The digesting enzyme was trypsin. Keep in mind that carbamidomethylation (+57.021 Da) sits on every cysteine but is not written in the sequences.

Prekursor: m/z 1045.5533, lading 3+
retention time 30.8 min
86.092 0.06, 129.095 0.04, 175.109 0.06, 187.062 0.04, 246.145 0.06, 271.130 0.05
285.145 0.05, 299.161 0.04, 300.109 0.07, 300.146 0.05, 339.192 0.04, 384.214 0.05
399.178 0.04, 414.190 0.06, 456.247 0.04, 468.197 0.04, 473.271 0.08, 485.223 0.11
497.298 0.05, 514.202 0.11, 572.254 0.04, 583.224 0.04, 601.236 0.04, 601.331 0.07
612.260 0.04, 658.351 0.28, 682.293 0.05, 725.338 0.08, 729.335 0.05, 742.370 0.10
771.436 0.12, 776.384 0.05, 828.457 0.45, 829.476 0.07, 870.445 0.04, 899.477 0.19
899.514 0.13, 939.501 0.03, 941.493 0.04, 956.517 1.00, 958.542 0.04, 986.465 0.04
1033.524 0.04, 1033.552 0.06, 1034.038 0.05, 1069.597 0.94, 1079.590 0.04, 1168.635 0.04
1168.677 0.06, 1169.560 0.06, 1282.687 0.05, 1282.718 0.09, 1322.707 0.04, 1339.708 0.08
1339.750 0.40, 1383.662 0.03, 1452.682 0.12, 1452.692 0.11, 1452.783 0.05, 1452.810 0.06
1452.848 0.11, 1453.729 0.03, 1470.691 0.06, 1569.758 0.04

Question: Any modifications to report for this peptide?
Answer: No reportable modification.

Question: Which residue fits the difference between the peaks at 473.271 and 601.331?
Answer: Difference 128.060, in line with glutamine (Q) (residue mass 128.059).

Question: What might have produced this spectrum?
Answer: DALNASGLKPSDVDSVILGNVLGAGLGQNIAR
Confidence in the match: 99%

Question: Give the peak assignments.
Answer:
  473.271 y4
  601.331 y5
  658.351 y6
  771.436 y7
  828.457 y8
  899.514 y9
  956.517 y10
  1069.597 y11
  1168.677 y12
  1282.718 y13
  1339.750 y14
  1452.810 y15
  414.190 b4
  485.223 b5
  572.254 b6
  742.370 b8
  870.445 b9
  1169.560 b12
  1383.662 b14
  1470.691 b15
  1569.758 b16
  1033.552 b21++
  456.247 y4-NH3
  939.501 y10-NH3
  1322.707 y14-NH3
  468.197 b5-NH3
  612.260 b7-NH3
  725.338 b8-NH3
  1452.692 b15-H2O
  776.384 b16-H2O++
  601.236 internal PSDVDS

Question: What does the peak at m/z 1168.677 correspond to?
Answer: m/z 1168.677 is identified as y12, representing the last 12 residues (VLGAGLGQNIAR), charge 1+.

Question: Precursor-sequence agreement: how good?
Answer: The calculated m/z equals 1045.5650; accordingly, the error equals -11.2 ppm.

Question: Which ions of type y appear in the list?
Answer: y4, y5, y6, y7, y8, y9, y10, y11, y12, y13, y14 and y15.

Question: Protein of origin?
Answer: Acetyl-CoA acetyltransferase (thlA, A0AAD1DAX2, Helicobacter pylori), residues 36 to 67; number of other genes with the same peptide: 3.